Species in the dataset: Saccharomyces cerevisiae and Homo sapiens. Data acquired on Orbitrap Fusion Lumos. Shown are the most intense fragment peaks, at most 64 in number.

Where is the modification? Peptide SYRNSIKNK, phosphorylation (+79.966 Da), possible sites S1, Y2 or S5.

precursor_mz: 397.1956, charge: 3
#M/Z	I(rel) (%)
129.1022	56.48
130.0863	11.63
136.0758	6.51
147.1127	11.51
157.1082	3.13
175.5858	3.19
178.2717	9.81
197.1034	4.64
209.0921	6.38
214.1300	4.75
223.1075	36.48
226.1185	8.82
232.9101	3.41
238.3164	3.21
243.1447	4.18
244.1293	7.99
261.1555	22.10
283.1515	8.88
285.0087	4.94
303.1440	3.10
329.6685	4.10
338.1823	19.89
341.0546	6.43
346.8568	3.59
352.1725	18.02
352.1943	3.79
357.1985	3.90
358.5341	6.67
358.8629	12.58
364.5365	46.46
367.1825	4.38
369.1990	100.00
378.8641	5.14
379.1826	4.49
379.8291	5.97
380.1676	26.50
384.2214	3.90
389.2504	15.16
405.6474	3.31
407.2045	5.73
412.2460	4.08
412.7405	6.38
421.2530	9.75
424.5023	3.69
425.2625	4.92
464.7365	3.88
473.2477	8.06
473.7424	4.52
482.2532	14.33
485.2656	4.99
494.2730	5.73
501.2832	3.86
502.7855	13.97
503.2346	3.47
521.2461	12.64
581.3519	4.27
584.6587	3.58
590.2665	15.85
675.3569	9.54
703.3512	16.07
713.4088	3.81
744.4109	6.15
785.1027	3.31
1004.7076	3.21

Placement on S5 fits b(3) at 407.2045 and b(4) at 521.2461; placement on Y2 does not. Putting the modification on S5 matches b(3) at 407.2045 and b(4) at 521.2461; putting it on S1 does not. Localized to S5: SYRNS(+79.97)IKNK.

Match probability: 99%
Fragment assignments:
| m/z | ion |
|---|---|
| 129.1022 | y(1)-18 |
| 130.0863 | y(1)-17 |
| 136.0758 | Y immonium |
| 147.1127 | y(1) |
| 223.1075 | a(2) |
| 243.1447 | y(2)-18 |
| 244.1293 | y(2)-17 |
| 261.1555 | y(2) |
| 364.5365 | precursor-98^3 |
| 389.2504 | y(3) |
| 407.2045 | b(3) |
| 421.2530 | y(7)-98^2 |
| 473.2477 | b(8)-98^2 |
| 473.7424 | b(8)-98^2 13C |
| 502.7855 | y(8)-98^2 |
| 503.2346 | b(4)-18 |
| 521.2461 | b(4) |
| 590.2665 | b(5)-98 |
| 703.3512 | b(6)-98 |